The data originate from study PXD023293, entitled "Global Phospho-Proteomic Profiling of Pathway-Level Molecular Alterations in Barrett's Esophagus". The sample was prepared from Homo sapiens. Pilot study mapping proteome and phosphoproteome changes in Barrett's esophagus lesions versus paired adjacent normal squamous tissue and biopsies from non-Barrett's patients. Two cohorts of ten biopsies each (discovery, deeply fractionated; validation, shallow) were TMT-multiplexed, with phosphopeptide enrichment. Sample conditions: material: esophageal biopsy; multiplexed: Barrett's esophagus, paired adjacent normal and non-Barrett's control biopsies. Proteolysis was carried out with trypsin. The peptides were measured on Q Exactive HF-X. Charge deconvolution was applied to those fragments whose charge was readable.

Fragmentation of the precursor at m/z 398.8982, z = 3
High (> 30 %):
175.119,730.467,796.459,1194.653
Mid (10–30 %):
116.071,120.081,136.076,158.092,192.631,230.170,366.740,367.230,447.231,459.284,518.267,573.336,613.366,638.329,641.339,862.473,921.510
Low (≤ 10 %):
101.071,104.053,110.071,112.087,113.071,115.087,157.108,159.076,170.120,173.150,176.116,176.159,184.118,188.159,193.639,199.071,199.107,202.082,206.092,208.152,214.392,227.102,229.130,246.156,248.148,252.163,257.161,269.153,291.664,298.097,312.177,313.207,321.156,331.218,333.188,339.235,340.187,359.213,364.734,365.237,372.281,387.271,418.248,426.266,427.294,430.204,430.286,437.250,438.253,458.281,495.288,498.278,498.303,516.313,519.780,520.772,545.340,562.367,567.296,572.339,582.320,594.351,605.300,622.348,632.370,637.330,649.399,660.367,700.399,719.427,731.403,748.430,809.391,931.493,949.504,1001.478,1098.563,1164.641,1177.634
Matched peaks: 175.119 = y1 +R, 387.271 = y3 +IV, 516.313 = y4 +E, 613.366 = y5 +P, 700.399 = y6 +S, 367.230 = b1 +(+229.16)-H, 184.118 = b1^2+, 495.288 = b2 +Q, 248.148 = b2^2+, 582.320 = b3 +S, 291.664 = b3^2+, 340.187 = b4^2+ +P, 157.108 = y1-H2O, 158.092 = y1-NH3, 257.161 = y2-NH3, 498.303 = y4-H2O, 339.235 = a1, 101.071 = Q immonium, 110.071 = H immonium, 112.087 = R-NH3 immonium, 230.170 = intact tag
Proposed peptides:
1) (+229.16)-HQSPEIVR (confidence 99%)
Modifications: a TMT 6/10/11-plex tag on the N-terminus
Elemental formula: C49[13C]4H88N15[15N]O15
Theoretical neutral mass: 1193.6720 Da
Explained intensity: 26%
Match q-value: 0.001
Source protein: DNA-directed RNA polymerase III subunit RPC9 (CRCP, O75575)
Measured neutral mass: 1193.673 Da